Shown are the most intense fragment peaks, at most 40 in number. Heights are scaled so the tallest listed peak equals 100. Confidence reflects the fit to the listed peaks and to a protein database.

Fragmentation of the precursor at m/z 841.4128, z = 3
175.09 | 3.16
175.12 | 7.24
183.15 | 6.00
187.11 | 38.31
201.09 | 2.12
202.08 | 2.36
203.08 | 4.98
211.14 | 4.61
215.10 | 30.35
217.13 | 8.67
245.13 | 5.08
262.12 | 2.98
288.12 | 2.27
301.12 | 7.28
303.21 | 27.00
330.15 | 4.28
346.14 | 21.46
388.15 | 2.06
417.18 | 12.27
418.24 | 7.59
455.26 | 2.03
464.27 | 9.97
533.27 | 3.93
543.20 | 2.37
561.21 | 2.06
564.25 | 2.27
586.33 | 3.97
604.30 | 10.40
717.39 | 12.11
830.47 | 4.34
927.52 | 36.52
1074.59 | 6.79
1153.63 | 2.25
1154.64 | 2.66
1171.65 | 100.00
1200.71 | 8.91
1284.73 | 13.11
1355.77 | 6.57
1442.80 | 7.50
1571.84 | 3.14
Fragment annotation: 175.09: internal-MA-CO, 175.12: y1, 183.15: internal-LP-CO, 187.11: a2, 201.09: internal-AE, 202.08: internal-NS, 203.08: internal-MA, 211.14: internal-LP, 215.10: b2, 217.13: internal-PF-CO, 245.13: internal-PF, 262.12: internal-FN, 288.12: internal-AES, 303.21: y2, 346.14: b3, 388.15: internal-NSDA, 417.18: b4, 418.24: y3, 455.26: y8-H2O^2, 464.27: y8^2, 533.27: y4, 564.25: b5, 586.33: y10^2, 604.30: y5, 717.39: y6, 830.47: y7, 927.52: y8, 1074.59: y9, 1153.63: y10-H2O, 1154.64: y10-H2O iso1, 1171.65: y10, 1284.73: y11, 1355.77: y12, 1442.80: y13, 1571.84: y14
Sequences that fit:
#1 DVMAFNSDAESALPFPIIADDKR: confident, 99%
Error: +0.3 ppm
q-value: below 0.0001
Neutral mass: 2521.217 Da
Stretches of unproven order: D1-V2, N6-A9

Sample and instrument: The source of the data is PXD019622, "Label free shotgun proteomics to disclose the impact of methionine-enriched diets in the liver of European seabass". Species: Dicentrarchus labrax. Conditions of this sample: material: liver; time: 85 days of feeding. The protein sample was treated with trypsin for digestion. These spectra were measured on Q Exactive.